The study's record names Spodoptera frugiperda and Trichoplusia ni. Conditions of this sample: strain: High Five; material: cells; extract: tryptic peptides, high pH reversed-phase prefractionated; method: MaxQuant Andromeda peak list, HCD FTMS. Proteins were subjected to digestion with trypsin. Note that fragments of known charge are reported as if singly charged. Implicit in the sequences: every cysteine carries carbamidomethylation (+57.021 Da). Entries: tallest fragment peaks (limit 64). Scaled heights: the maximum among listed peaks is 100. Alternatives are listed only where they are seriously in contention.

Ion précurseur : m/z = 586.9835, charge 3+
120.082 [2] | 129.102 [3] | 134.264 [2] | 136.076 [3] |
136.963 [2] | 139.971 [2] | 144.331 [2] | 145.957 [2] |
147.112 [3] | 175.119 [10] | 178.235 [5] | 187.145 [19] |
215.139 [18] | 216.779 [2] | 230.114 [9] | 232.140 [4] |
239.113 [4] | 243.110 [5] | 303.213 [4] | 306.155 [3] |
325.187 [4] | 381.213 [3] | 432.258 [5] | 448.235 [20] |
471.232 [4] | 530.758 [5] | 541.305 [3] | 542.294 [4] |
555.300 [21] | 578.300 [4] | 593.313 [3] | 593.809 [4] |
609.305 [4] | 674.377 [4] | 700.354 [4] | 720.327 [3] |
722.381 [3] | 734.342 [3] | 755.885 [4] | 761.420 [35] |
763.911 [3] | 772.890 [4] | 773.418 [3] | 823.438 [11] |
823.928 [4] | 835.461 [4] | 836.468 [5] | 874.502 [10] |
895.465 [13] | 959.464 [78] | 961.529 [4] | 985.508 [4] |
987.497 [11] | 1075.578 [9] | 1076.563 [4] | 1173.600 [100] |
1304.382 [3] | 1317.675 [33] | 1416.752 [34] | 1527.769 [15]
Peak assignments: 175.119 (y1); 303.213 (y2); 432.258 (y3); 674.377 (y5); 761.420 (y6); 381.213 (y6++); 874.502 (y7); 961.529 (y8); 1075.578 (y9); 1317.675 (y11); 1416.752 (y12); 823.438 (y14++); 215.139 (b2); 593.313 (y10-H2O++); 593.809 (y10-NH3++); 700.354 (y12-NH3++); 1527.769 (y13-NH3); 763.911 (y13-H2O++); 325.187 (b3-H2O); 187.145 (a2)
Likeliest peptide: LTQVNQNSLSEIEKR
Probability: 99%
Modifications: none | Chemical formula: C73H127N23O27 | Calculated mass: 1757.9272 Da | Error: +0.8 ppm | Matched intensity: 39% | Backbone bonds with an ion: 12 of 14 | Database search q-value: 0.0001 | Neutral mass: 1757.929 Da | Order not fixed by the main ion series: N5-Q6, E11-I12